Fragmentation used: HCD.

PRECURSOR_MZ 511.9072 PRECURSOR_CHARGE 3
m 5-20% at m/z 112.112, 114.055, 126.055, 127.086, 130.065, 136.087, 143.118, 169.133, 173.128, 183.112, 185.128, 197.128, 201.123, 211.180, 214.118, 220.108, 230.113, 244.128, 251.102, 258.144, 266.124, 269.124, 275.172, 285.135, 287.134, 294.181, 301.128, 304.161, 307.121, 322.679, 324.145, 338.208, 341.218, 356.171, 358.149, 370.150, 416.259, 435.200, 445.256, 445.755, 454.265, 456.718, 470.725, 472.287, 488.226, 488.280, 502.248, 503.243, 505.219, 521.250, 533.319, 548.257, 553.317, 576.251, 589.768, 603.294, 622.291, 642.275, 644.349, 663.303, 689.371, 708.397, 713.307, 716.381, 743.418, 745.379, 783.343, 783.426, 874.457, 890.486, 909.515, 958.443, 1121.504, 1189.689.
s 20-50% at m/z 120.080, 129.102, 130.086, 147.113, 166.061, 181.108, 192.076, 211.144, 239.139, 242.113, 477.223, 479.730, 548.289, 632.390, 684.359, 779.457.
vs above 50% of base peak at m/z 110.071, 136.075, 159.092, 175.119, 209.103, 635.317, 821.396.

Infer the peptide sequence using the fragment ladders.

Precursor m/z 511.9072, charge 3+, neutral mass 1532.700 Da.

y ladder as read from the C-terminus, with water plus a proton (19.018) as the base:
y1 175.119: +156.101 = R
y2 304.161: +129.042 = E
y3 435.200: +131.039 = M
y4 548.289: +113.089 = L/I
y5 635.317: +87.028 = S
y6 821.396: +186.079 = W
y7 958.443: +137.047 = H
y8 1121.504: +163.061 = Y
Last y ion to MH+: 412.20 = an unread stretch

Take a proton (1.007) as the start and read the b series from the N-terminus:
b2 209.103: +208.096 = tentatively A + H, order unknown
b3 356.171: +147.068 = F
b5 576.251: +220.080 = tentatively G + Y, order unknown
b6 713.307: +137.056 = H

The complement of y 1121.504 lies 57.04 from b 356.171: G

Result: [208.096 Da]FGYHWSLMER, incomplete where a mass is shown. L is written for L/I.

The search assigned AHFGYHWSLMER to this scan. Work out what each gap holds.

208.096: AH, 208.096 by calculation
Its calculated mass is 1532.698 Da, and the precursor gives 1532.700.

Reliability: very strong, 99%
Fragment assignments:
- 175.12: y1
- 304.16: y2
- 435.20: y3
- 548.29: y4
- 635.32: y5
- 821.40: y6
- 958.44: y7
- 479.73: y7(2+)
- 1121.50: y8
- 589.77: y9(2+)
- 663.30: y10(2+)
- 488.23: y11(3+)
- 209.10: b2
- 356.17: b3
- 576.25: b5
- 713.31: b6
- 287.13: y2-NH3
- 470.73: y7-H2O(2+)
- 181.11: a2
- 548.26: a5
- 173.13: int(SL-CO)
- 183.11: int(SL-H2O)
- 201.12: int(SL)
- 285.14: int(HF)
- 301.13: int(YH)
- 324.15: int(HW)
- 358.15: int(GYH)
- 505.22: int(HFGY)
- 110.07: imm H
- 120.08: imm F
- 136.08: imm Y
- 159.09: imm W